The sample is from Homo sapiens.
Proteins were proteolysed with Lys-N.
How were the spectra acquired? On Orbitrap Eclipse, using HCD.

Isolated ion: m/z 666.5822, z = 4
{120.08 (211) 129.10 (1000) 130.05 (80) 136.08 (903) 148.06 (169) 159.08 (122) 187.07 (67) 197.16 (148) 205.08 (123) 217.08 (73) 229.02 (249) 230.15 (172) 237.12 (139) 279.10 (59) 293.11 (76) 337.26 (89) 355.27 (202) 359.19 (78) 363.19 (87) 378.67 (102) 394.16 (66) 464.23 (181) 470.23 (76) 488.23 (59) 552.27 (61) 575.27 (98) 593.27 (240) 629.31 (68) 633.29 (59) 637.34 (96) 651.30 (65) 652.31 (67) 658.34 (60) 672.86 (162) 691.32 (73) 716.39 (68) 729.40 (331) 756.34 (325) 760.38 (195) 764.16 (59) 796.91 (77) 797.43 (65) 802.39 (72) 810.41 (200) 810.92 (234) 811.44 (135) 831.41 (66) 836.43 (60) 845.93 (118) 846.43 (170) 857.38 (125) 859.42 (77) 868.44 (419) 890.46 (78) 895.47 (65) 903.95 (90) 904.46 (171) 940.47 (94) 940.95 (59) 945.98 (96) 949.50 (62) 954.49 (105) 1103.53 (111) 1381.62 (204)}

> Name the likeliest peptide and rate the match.
  KLLPLNDC[Carbamidomethyl]RYALYDATYETKES: 99%

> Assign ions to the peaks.
136.08,immonium Y
159.08,DA-CO internal
187.07,DA internal
217.08,y2-H2O
230.15,TK internal
279.10,YD internal
293.11,YE internal
337.26,b3-H2O
355.27,b3
363.19,y3
378.67,y6++
464.23,y4
488.23,ETKE internal
575.27,y5-H2O
593.27,y5
637.34,b10++
651.30,y11-H2O++
672.86,b11++
729.40,b12++
756.34,y6
810.41,b20+++
810.92,b13++
857.38,y7
868.44,b14++
895.47,b15-NH3++
903.95,b15++
945.98,b16-NH3++
954.49,b8